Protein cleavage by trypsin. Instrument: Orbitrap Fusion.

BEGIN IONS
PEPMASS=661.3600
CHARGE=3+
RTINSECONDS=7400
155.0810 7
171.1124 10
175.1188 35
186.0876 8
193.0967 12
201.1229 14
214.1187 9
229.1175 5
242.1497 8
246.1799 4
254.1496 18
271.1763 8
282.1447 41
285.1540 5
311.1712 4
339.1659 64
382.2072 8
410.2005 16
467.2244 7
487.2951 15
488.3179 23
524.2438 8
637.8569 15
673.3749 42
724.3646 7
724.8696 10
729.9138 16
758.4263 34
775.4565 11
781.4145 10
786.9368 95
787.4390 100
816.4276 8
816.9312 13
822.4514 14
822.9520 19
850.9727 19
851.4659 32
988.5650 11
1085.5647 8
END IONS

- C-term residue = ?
  R = arginine.

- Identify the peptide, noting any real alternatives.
  [Gln->pyro-Glu]-QAVGAGGIATAETRLDSILR
Conf.: 99%

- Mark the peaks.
  155.0810 a2, 171.1124 internal-AV, 175.1188 y1, 186.0876 internal-GAG, 201.1229 internal-SI, 229.1175 internal-LD, 242.1497 internal-GIA, 254.1496 a3, 271.1763 y2-NH3, 282.1447 b3, 285.1540 internal-VGAG, 311.1712 a4, 339.1659 b4, 382.2072 a5, 410.2005 b5, 467.2244 b6, 487.2951 y8++, 488.3179 y4, 524.2438 b7, 637.8569 y11++, 673.3749 y12++, 729.9138 y13++, 758.4263 y14++, 786.9368 y15++, 787.4390 y15++ isotope, 822.4514 y16++, 822.9520 y16++ isotope, 850.9727 y17++